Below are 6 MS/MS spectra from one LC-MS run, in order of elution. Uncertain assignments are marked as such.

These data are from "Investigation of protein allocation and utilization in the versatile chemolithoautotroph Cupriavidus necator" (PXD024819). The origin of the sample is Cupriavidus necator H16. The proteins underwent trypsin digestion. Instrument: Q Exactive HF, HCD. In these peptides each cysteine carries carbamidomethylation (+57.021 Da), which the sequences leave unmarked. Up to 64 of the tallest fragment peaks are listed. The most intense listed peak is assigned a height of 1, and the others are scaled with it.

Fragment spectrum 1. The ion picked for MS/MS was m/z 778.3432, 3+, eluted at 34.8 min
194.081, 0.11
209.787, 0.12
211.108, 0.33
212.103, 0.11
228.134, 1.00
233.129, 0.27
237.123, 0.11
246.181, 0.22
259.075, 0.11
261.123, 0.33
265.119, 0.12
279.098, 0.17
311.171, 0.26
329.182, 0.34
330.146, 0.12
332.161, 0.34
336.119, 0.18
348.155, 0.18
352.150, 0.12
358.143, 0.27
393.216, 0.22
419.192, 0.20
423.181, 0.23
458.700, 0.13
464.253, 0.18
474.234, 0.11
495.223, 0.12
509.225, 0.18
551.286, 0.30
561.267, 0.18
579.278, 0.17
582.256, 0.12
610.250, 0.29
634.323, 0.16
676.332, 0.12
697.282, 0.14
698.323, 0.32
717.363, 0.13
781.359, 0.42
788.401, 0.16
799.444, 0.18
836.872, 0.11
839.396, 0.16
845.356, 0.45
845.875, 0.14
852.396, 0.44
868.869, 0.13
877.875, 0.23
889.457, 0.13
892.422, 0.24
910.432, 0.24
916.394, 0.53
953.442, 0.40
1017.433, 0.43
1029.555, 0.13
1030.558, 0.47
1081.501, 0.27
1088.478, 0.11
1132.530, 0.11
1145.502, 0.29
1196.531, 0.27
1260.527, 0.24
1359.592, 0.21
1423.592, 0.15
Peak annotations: 246.181 -> y2 +VK, 393.216 -> y3 +M[+15.9949], 464.253 -> y4 +A, 551.286 -> y5 +S, 845.356 -> y7 +MM[+31.9898], 423.181 -> y7^2, 916.394 -> y8 +A, 458.700 -> y8^2, 1017.433 -> y9 +T, 509.225 -> y9^2, 1088.478 -> y10 +A, 1145.502 -> y11 +G, 1260.527 -> y12 +D, 1423.592 -> y13 +Y, 877.875 -> y16^2 +PYA, 228.134 -> b2 +VQ, 329.182 -> b3 +T, 579.278 -> b5 +YS, 676.332 -> b6 +P, 839.396 -> b7 +Y, 910.432 -> b8 +A, 781.359 -> y7-CH4SO, 852.396 -> y8-CH4SO, 953.442 -> y9-CH4SO, 1081.501 -> y11-CH4SO, 1196.531 -> y12-CH4SO, 1359.592 -> y13-CH4SO, 845.875 -> y16-CH4SO^2, 868.869 -> y16-H2O^2, 211.108 -> b2-NH3, 311.171 -> b3-H2O, 474.234 -> b4-H2O, 561.267 -> b5-H2O, 892.422 -> b8-H2O, 233.129 -> internal-PY-CO, 237.123 -> internal-TY-CO, 261.123 -> internal-PY, 265.119 -> internal-TY, 279.098 -> internal-YD, 330.146 -> internal-YSP-H2O, 332.161 -> internal-PYA, 336.119 -> internal-YDG, 348.155 -> internal-YSP, 352.150 -> internal-TYS, 419.192 -> internal-SPYA, 495.223 -> internal-PYAY, 610.250 -> internal-PYAYD
Possible sequences:
1. VQTYSPYAYDGATAMM[+31.9898]SAM[+15.9949]VK: tentative, 45%
2. VQTYSPYAYDGATAM[+31.9898]MSAM[+15.9949]VK: tentative, 40%
The fragments leave the site open.
Organism: Cupriavidus necator

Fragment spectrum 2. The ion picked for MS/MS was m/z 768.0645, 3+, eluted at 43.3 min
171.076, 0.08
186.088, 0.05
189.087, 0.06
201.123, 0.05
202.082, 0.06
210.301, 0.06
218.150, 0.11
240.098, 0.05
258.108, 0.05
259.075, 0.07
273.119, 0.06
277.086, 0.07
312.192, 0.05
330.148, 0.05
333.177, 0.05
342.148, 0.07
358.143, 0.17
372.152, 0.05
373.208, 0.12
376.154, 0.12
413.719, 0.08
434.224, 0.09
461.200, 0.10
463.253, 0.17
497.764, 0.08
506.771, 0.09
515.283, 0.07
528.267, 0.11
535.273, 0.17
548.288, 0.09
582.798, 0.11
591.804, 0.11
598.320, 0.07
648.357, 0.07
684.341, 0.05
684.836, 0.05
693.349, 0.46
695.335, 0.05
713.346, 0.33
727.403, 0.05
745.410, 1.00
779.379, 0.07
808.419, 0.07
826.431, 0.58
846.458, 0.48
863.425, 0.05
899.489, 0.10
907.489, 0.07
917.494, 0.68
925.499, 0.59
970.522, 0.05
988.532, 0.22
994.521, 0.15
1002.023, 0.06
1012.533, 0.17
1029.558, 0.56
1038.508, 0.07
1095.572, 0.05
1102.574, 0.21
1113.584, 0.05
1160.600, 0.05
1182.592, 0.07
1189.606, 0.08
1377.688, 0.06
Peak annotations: 218.150 -> y2 +AK, 333.177 -> y3 +D, 434.224 -> y4 +T, 535.273 -> y5 +T, 648.357 -> y6 +L, 745.410 -> y7 +P, 373.208 -> y7^2, 846.458 -> y8 +T, 917.494 -> y9 +A, 988.532 -> y10 +A, 1102.574 -> y11 +N, 1189.606 -> y12 +S, 1377.688 -> y14 +ST, 598.320 -> b6, 713.346 -> b7 +D, 826.431 -> b8 +L, 413.719 -> b8^2, 925.499 -> b9 +V, 463.253 -> b9^2, 1012.533 -> b10 +S, 506.771 -> b10^2, 1113.584 -> b11 +T, 693.349 -> b14^2 +SNA, 201.123 -> y2-NH3, 727.403 -> y7-H2O, 899.489 -> y9-H2O, 970.522 -> y10-H2O, 695.335 -> b7-H2O, 808.419 -> b8-H2O, 907.489 -> b9-H2O, 994.521 -> b10-H2O, 497.764 -> b10-H2O^2, 1095.572 -> b11-H2O, 548.288 -> b11-H2O^2, 1182.592 -> b12-H2O, 591.804 -> b12-H2O^2, 684.341 -> b14-H2O^2, 684.836 -> b14-NH3^2, 171.076 -> internal-ST-H2O, 186.088 -> internal-NA, 189.087 -> internal-ST, 202.082 -> internal-SN, 273.119 -> internal-SNA, 312.192 -> internal-TPL, 528.267 -> internal-PLTTD
Possible sequences:
1. [+26.0157]-KADGSLDLVSTSNAATPLTTDAK: good, 85%
Calculated monoisotopic mass: 2301.1700 Da
Error: +0.7 ppm
Organism: Cupriavidus necator

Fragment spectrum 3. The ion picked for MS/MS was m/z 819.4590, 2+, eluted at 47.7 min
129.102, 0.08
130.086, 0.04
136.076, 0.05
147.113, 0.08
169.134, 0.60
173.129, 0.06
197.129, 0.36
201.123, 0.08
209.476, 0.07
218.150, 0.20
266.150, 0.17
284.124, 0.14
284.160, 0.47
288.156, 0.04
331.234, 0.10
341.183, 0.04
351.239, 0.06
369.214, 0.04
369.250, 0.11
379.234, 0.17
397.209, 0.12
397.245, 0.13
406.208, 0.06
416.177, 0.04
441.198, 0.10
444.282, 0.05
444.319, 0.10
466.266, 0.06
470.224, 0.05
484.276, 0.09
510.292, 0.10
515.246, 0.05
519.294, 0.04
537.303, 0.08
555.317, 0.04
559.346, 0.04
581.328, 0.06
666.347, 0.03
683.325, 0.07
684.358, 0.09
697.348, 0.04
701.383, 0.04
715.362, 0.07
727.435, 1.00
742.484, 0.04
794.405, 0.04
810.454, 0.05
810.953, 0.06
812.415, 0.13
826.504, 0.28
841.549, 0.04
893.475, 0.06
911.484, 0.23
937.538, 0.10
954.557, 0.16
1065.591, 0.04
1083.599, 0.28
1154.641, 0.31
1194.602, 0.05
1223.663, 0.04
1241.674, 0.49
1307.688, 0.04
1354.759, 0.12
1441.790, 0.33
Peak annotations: 147.113 -> y1 +K, 218.150 -> y2 +A, 331.234 -> y3 +I, 444.319 -> y4 +L, 559.346 -> y5 +D, 727.435 -> y7 +PA, 826.504 -> y8 +V, 954.557 -> y9 +Q, 1083.599 -> y10 +E, 1154.641 -> y11 +A, 1241.674 -> y12 +S, 1354.759 -> y13 +L, 1441.790 -> y14 +S, 197.129 -> b2 +PV, 284.160 -> b3 +S, 397.245 -> b4 +L, 484.276 -> b5 +S, 555.317 -> b6 +A, 684.358 -> b7 +E, 812.415 -> b8 +Q, 911.484 -> b9 +V, 1194.602 -> b12 +PAD, 1307.688 -> b13 +L, 129.102 -> y1-H2O, 130.086 -> y1-NH3, 201.123 -> y2-NH3, 937.538 -> y9-NH3, 1065.591 -> y10-H2O, 1223.663 -> y12-H2O, 266.150 -> b3-H2O, 379.234 -> b4-H2O, 466.266 -> b5-H2O, 537.303 -> b6-H2O, 666.347 -> b7-H2O, 794.405 -> b8-H2O, 893.475 -> b9-H2O, 169.134 -> a2, 369.250 -> a4, 810.454 -> p-H2O^2, 810.953 -> p-NH3^2, 284.124 -> internal-PAD, 288.156 -> internal-SLS, 397.209 -> internal-PADL, 416.177 -> internal-SAEQ, 510.292 -> internal-PADLI, 581.328 -> internal-PADLIA
Possible sequences:
1. PVSLSAEQVPADLIAK: firm, 99%
Calculated monoisotopic mass: 1636.9036 Da
Error: -0.1 ppm
Organism: Cupriavidus necator

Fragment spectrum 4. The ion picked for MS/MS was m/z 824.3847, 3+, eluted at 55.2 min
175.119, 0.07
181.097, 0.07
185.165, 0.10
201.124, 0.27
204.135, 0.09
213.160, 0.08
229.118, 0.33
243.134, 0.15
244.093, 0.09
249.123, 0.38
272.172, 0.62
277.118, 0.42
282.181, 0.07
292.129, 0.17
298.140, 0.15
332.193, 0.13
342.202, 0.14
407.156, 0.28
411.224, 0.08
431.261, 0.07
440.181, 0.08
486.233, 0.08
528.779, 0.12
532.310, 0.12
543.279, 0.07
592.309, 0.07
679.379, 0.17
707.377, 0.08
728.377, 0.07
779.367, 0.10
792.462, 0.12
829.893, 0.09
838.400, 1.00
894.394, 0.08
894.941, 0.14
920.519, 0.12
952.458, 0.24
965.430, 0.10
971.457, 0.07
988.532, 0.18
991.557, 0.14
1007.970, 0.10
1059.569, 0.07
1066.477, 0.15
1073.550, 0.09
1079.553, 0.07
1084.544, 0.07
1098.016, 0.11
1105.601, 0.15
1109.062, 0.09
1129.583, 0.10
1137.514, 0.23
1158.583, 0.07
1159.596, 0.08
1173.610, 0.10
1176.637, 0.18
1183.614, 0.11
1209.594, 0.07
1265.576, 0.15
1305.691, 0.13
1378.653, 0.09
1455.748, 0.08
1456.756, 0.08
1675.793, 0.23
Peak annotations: 779.367 -> y5, 894.394 -> y6 +D, 965.430 -> y7 +A, 1066.477 -> y8 +T, 1137.514 -> y9 +A, 1265.576 -> y10 +Q, 1378.653 -> y11 +L, 1675.793 -> y14 +PAE, 838.400 -> y14^2, 894.941 -> y15^2 +I, 952.458 -> y16^2 +D, 1098.016 -> y18^2 +YQ, 277.118 -> b2 +FE, 440.181 -> b3 +Y, 829.893 -> y14-NH3^2, 1007.970 -> y17-NH3^2, 249.123 -> a2, 282.181 -> internal-IPA, 298.140 -> internal-PAE, 407.156 -> internal-YQD, 411.224 -> internal-IPAE
Possible sequences:
1. FEYQDIPAELQATADEW[+31.9898]REK: good, 85%
Calculated monoisotopic mass: 2470.1288 Da
Error: +1.4 ppm
Organism: Cupriavidus necator

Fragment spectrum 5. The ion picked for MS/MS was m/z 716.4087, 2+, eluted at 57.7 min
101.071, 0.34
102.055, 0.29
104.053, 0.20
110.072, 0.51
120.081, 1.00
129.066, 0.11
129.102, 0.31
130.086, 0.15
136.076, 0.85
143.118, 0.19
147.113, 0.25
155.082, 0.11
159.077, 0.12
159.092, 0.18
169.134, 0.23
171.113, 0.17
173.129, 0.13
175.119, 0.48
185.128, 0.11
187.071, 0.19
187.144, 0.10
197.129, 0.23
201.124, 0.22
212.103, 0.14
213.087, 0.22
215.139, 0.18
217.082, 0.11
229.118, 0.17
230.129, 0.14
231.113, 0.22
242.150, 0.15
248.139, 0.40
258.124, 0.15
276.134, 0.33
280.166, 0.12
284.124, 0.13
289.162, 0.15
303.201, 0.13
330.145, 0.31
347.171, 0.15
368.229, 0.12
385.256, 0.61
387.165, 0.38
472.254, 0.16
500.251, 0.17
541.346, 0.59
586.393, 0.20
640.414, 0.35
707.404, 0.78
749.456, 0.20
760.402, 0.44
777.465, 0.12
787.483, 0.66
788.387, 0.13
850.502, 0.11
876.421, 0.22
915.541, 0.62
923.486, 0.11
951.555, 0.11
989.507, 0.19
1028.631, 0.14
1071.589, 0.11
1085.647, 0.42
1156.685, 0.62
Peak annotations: 175.119 -> y1 +R, 385.256 -> y3 +PL, 541.346 -> y5 +GV, 640.414 -> y6 +V, 787.483 -> y7 +F, 915.541 -> y8 +Q, 1028.631 -> y9 +L, 1085.647 -> y10 +G, 1156.685 -> y11 +A, 276.134 -> b2 +QF, 347.171 -> b3 +A, 368.229 -> y3-NH3, 258.124 -> b2-H2O, 330.145 -> b3-NH3, 387.165 -> b4-NH3, 500.251 -> b5-NH3, 101.071 -> a1, 248.139 -> a2, 707.404 -> p-H2O^2, 129.066 -> internal-AG, 143.118 -> internal-GL-CO, 169.134 -> internal-VP-CO, 171.113 -> internal-GL, 197.129 -> internal-VP, 242.150 -> internal-LQ, 120.081 -> immonium F
Possible sequences:
1. QFAGLQFVGVPLR: firm, 99%
Calculated monoisotopic mass: 1430.8034 Da
Error: -0.4 ppm
Organism: Cupriavidus necator
Cleavage: one end was not made by the enzyme

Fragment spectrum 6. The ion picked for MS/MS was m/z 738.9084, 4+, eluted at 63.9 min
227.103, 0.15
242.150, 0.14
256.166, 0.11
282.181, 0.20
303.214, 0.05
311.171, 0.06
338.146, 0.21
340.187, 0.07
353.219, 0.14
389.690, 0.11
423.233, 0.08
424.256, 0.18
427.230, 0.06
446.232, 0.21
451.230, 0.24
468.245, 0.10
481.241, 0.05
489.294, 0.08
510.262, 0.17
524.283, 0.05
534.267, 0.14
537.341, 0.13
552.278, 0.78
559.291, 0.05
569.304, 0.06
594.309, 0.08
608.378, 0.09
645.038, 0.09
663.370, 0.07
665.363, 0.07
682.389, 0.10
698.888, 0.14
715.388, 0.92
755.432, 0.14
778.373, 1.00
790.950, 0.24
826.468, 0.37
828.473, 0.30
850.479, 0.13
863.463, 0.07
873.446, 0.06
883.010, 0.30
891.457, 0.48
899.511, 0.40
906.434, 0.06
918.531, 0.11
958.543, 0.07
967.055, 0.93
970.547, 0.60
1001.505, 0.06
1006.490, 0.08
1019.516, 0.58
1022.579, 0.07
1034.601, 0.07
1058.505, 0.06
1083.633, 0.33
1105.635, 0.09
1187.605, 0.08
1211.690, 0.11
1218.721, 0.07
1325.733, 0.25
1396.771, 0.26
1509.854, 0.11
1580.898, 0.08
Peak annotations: 303.214 -> y2 +KR, 489.294 -> y3 +W, 715.388 -> y5 +PE, 828.473 -> y6 +L, 899.511 -> y7 +A, 970.547 -> y8 +A, 1083.633 -> y9 +L, 1211.690 -> y10 +Q, 1325.733 -> y11 +N, 663.370 -> y11^2, 1396.771 -> y12 +A, 698.888 -> y12^2, 1509.854 -> y13 +L, 755.432 -> y13^2, 1580.898 -> y14 +A, 790.950 -> y14^2, 826.468 -> y15^2 +A, 883.010 -> y16^2 +L, 918.531 -> y17^2 +A, 967.055 -> y18^2 +P, 645.038 -> y18^3, 338.146 -> b3 +AEH, 451.230 -> b4 +L, 552.278 -> b5 +T, 778.373 -> b7 +PE, 389.690 -> b7^2, 891.457 -> b8 +I, 446.232 -> b8^2, 1019.516 -> b9 +Q, 510.262 -> b9^2, 1187.605 -> b11 +PA, 594.309 -> b11^2, 958.543 -> y18-NH3^2, 1022.579 -> y19-NH3^2, 534.267 -> b5-H2O, 873.446 -> b8-H2O, 1001.505 -> b9-H2O, 423.233 -> a4, 524.283 -> a5, 863.463 -> a8, 227.103 -> internal-PE, 242.150 -> internal-IQ, 256.166 -> internal-ALA, 282.181 -> internal-PAL, 340.187 -> internal-PEI, 353.219 -> internal-PALA, 424.256 -> internal-PALAA, 427.230 -> internal-LANQ, 468.245 -> internal-PEIQ, 481.241 -> internal-EHLT, 537.341 -> internal-PALAAL
Possible sequences:
1. AEHLTPEIQPALAALANQLAALPEWKR as its M+1 isotope: firm, 99%
Calculated monoisotopic mass: 2950.6029 Da
Organism: Cupriavidus necator